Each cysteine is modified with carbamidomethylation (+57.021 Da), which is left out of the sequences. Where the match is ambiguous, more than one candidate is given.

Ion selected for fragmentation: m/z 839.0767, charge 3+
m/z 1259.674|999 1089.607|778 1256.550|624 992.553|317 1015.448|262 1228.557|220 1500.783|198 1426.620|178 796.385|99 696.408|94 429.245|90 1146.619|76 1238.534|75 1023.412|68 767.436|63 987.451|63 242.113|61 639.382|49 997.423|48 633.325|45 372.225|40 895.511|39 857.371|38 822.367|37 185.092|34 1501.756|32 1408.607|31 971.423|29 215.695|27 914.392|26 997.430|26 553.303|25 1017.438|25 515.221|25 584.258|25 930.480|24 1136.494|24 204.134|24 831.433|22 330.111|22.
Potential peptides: {"GDRGETGPSGTP[Oxidation]GAP[Oxidation]GPPGAAGPIGPAGK": 0.70}
Precursor neutral mass: 2514.208 Da
Fragment matches:
m/z 185.092: int. PS
m/z 204.134: y2
m/z 242.113: int. GPS
m/z 372.225: y4
m/z 429.245: y5
m/z 515.221: b5
m/z 584.258: b13-H2O++
m/z 639.382: y7
m/z 696.408: y8
m/z 767.436: y9
m/z 857.371: b9
m/z 895.511: y11
m/z 914.392: b10
m/z 987.451: b23++
m/z 992.553: y12
m/z 997.430: b11-H2O
m/z 1015.448: b11
m/z 1089.607: y13
m/z 1146.619: y14
m/z 1228.557: a14
m/z 1238.534: b14-H2O
m/z 1256.550: b14
m/z 1259.674: y15
m/z 1408.607: b16-H2O
m/z 1426.620: b16
m/z 1500.783: y18

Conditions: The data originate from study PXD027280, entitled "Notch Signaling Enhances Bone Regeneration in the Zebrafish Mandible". The sample comes from Danio rerio. Experimental condition: material: regenerating mandible tissue. Digestion was done with trypsin. Mass spectrometer used: Q Exactive HF. Processing: isotope clusters collapsed and converted to charge 1; other peaks left as measured.